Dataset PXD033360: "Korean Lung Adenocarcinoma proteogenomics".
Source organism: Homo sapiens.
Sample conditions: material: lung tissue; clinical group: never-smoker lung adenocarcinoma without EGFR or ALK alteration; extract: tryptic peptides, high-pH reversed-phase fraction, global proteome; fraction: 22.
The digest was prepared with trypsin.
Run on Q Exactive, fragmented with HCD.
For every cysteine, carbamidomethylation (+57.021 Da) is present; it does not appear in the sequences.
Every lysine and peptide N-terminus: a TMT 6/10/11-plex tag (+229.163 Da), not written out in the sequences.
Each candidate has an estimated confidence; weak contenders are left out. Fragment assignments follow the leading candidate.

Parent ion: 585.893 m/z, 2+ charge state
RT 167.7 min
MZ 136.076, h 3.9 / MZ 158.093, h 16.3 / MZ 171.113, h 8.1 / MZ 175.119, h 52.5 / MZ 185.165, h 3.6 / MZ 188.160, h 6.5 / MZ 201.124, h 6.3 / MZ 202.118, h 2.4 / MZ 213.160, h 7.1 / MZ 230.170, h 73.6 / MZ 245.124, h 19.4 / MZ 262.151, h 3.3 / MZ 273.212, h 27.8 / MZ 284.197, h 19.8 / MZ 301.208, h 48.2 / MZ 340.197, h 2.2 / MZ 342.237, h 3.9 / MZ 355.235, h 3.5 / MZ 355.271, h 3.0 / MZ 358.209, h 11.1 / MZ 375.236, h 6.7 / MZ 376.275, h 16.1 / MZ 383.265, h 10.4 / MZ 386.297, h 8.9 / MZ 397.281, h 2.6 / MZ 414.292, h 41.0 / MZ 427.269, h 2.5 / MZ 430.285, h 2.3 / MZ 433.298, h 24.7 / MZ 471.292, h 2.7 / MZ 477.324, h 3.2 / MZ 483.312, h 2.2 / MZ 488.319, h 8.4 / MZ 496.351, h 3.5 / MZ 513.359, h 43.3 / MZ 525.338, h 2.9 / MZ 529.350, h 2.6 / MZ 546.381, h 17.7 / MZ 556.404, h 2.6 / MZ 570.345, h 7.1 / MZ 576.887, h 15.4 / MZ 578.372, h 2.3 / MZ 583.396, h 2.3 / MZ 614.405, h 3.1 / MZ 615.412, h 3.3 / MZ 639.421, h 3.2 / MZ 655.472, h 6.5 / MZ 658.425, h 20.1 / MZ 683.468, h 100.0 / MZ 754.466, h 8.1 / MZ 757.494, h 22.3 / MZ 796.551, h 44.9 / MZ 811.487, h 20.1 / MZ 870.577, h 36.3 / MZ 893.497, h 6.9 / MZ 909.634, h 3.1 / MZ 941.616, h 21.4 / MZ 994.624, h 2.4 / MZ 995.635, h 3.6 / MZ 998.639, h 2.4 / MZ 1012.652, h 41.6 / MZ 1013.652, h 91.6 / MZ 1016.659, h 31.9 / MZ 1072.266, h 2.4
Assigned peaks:
m/z 175.119: y1 +R
m/z 262.151: y2 +S
m/z 375.236: y3 +L
m/z 488.319: y4 +L
m/z 658.425: y6 +AV
m/z 757.494: y7 +V
m/z 870.577: y8 +L
m/z 301.208: b1 +A
m/z 414.292: b2 +L
m/z 513.359: b3 +V
m/z 683.468: b5 +AV
m/z 796.551: b6 +L
m/z 909.634: b7 +L
m/z 158.093: y1-NH3
m/z 245.124: y2-NH3
m/z 358.209: y3-NH3
m/z 471.292: y4-NH3
m/z 273.212: a1
m/z 386.297: a2
m/z 655.472: a5
m/z 576.887: precursor-H2O++
m/z 171.113: internal VA
m/z 185.165: internal LV-CO
m/z 201.124: internal LS
m/z 213.160: internal LV
m/z 284.197: internal LVA
m/z 383.265: internal LVAV
m/z 397.281: internal AVLL
m/z 230.170: tag ion
Rank 1: ALVAVLLSR
ID confidence: 99%
Modified residues: only the fixed ones; Formula: C51[13C]4H100N13[15N]O13; Matched intensity: 65%; Cleavages seen: 7 of 8; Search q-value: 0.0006; Source protein: Stalled ribosome sensor GCN1 (GCN1, Q92616); Location: 568-576; Order not shown by the fragments: A4-V5